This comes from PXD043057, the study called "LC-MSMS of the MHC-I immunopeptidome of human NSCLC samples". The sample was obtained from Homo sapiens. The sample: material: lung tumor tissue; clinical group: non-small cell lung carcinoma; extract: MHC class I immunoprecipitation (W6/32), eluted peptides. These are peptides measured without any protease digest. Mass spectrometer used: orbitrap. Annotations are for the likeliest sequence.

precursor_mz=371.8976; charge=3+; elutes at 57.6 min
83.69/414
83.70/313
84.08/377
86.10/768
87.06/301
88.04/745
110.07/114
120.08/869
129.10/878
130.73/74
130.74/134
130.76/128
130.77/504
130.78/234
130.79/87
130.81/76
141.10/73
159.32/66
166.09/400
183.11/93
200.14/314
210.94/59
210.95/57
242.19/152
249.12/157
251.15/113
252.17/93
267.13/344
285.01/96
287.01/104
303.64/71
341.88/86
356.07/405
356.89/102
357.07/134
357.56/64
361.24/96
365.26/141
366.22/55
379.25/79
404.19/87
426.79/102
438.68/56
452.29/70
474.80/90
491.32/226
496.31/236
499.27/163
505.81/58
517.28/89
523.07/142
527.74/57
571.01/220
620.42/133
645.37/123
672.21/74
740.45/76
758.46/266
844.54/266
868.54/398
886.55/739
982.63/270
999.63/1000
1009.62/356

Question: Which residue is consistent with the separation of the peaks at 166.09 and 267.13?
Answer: The peaks are 101.04 apart, matching threonine (T) with residue mass 101.05.

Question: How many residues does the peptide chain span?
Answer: Residue count: 9.

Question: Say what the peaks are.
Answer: 84.08 is immonium K-NH3, 86.10 is immonium L/I, 87.06 is a1, 110.07 is immonium H, 120.08 is immonium F, 166.09 is y1, 200.14 is a2, 242.19 is internal LK, 249.12 is y2-H2O, 251.15 is internal LH, 267.13 is y2, 366.22 is precursor-NH3³⁺, 379.25 is internal KLH, 404.19 is y3, 452.29 is b4-NH3, 474.80 is b8²⁺, 499.27 is y4-H2O, 517.28 is y4, 645.37 is y5, 740.45 is y6-H2O, 758.46 is y6, 868.54 is y7-H2O, 886.55 is y7, 999.63 is y8

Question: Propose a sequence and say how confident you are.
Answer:
1. NLKLKLHTF: 0.99